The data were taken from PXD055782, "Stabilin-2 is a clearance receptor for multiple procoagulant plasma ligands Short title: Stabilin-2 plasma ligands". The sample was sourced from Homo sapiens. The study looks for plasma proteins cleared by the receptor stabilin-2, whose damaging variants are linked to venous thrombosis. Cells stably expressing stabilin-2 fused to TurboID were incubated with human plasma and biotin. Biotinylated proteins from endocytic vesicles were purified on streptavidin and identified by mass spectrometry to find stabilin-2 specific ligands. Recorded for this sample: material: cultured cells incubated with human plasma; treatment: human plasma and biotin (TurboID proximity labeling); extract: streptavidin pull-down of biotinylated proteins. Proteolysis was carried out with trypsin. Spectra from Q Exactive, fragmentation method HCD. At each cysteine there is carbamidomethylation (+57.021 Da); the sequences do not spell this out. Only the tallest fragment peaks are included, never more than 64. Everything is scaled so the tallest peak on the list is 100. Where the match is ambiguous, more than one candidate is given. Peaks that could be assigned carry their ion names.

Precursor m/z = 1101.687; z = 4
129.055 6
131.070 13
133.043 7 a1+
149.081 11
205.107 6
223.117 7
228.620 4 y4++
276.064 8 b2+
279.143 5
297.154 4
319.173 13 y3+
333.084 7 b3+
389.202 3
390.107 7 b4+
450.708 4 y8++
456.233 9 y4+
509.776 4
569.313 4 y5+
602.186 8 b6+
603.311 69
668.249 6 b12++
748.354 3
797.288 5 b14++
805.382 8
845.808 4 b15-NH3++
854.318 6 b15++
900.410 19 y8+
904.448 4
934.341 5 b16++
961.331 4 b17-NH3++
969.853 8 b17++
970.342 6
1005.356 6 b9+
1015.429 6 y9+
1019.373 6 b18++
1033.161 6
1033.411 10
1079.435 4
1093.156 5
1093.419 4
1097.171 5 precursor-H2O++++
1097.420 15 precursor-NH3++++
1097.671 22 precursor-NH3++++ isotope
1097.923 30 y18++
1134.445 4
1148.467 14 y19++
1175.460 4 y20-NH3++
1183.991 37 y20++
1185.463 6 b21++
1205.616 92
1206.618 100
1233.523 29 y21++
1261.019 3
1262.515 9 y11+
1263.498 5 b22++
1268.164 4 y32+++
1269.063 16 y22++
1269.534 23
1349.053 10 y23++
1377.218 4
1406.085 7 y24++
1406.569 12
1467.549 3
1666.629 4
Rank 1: CDGGPDCKDKSDEENCAVATCRPDEFQCSDGNCIHGSR (confidence 0.99)
PTMs: only the fixed ones
Formula: C169H263N57O70S6
Intensity explained: 46%
Protein: Low-density lipoprotein receptor (LDLR, P01130)
Species: Homo sapiens
Measured neutral mass: 4402.719 Da
Order not shown by the fragments: C1-D2, P5-D6, C7-D9, K10-D12, P23-Q27, C28-S29, G31-C33, G36-R38